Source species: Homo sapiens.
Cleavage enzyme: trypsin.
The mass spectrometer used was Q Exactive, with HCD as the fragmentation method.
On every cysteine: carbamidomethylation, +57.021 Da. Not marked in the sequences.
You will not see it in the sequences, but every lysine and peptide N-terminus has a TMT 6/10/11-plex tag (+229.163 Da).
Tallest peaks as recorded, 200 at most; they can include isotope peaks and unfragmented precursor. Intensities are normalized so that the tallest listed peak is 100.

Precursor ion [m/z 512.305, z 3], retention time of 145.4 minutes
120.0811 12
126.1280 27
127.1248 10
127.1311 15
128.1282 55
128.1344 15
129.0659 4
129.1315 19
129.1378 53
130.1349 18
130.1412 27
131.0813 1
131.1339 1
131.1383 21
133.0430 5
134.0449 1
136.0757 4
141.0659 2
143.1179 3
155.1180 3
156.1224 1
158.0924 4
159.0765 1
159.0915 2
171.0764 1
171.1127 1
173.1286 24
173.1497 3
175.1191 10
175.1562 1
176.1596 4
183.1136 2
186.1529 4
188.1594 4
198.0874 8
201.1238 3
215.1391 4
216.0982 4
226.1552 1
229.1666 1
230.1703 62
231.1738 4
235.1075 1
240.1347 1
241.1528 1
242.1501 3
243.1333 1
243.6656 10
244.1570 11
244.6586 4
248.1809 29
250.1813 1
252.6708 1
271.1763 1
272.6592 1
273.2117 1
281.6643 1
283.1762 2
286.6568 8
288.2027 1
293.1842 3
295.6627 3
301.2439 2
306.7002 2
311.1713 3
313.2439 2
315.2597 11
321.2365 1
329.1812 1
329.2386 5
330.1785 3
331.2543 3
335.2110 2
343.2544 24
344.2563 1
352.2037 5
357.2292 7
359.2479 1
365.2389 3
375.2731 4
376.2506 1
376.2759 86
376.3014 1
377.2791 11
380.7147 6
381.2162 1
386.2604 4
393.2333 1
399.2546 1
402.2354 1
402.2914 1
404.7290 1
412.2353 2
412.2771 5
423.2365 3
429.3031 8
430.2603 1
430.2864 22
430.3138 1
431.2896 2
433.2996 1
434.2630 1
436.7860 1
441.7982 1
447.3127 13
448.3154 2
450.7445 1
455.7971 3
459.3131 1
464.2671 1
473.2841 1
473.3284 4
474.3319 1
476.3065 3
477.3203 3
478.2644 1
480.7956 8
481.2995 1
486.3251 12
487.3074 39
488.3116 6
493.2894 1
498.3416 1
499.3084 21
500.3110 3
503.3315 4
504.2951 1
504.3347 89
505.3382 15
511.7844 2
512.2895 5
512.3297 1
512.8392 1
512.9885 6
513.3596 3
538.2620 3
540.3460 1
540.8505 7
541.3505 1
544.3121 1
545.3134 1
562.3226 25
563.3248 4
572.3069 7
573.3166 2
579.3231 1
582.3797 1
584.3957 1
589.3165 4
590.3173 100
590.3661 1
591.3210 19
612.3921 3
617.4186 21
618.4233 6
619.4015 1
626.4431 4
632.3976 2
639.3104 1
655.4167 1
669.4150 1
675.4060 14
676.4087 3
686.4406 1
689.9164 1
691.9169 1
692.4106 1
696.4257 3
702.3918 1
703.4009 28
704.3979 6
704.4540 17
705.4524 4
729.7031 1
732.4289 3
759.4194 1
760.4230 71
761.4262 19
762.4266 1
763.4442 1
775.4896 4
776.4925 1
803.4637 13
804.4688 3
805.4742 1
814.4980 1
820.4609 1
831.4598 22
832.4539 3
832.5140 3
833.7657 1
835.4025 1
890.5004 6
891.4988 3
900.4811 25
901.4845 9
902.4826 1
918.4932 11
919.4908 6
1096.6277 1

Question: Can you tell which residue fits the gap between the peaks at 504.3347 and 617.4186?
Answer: Measured gap 113.0839 versus residue mass 113.0841: a match to leucine or isoleucine (L/I).

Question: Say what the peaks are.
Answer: 376.28 y1, 504.33 y2, 252.67 y2++, 617.42 y3, 704.45 y4, 775.49 y5, 832.51 y6, 343.25 b1, 430.29 b2, 590.32 b3, 703.40 b4, 760.42 b5, 831.46 b6, 918.49 b7, 359.25 y1-NH3, 486.33 y2-H2O, 487.31 y2-NH3, 244.16 y2-NH3++, 686.44 y4-H2O, 814.50 y6-H2O, 544.31 y8-H2O++, 412.28 b2-H2O, 572.31 b3-H2O, 900.48 b7-H2O, 315.26 a1, 402.29 a2, 562.32 a3, 675.41 a4, 732.43 a5, 803.46 a6, 890.50 a7, 129.07 internal-GA, 131.08 internal-AS-CO, 141.07 internal-AS-H2O, 143.12 internal-LG-CO, 159.08 internal-AS, 171.11 internal-LG, 173.13 internal-SL-CO, 183.11 internal-SL-H2O, 198.09 internal-GAS-H2O, 201.12 internal-SL, 216.10 internal-GAS, 242.15 internal-LQ, 311.17 internal-SLQ-H2O, 329.18 internal-SLQ, 133.04 Imm-C(cam), 230.17 tag ion, 126.13 reporter, 127.12 reporter, 127.13 reporter, 128.13 reporter, 128.13 reporter, 129.13 reporter, 129.14 reporter, 130.13 reporter, 130.14 reporter, 131.13 reporter, 131.14 reporter, 134.04 Imm-C(cam) 13C, 231.17 tag ion 13C, 244.66 y2-NH3++ 13C, 344.26 b1 13C, 377.28 y1 13C, 431.29 b2 13C, 488.31 y2-NH3 13C, 505.34 y2 13C, 563.32 a3 13C, 591.32 b3 13C, 618.42 y3 13C, 676.41 a4 13C, 704.40 b4 13C, 705.45 y4 13C, 761.43 b5 13C, 762.43 b5 13C2, 776.49 y5 13C, 804.47 a6 13C, 805.47 a6 13C2, 891.50 a7 13C, 901.48 b7-H2O 13C, 902.48 b7-H2O 13C2, 919.49 b7 13C

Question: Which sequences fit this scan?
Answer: LSCLGASLQK
Probability correct: 0.99
Next best: -

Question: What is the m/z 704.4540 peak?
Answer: The peak at m/z 704.4540 is assigned to y4, which represents the last 4 residues (SLQK), charge 1+.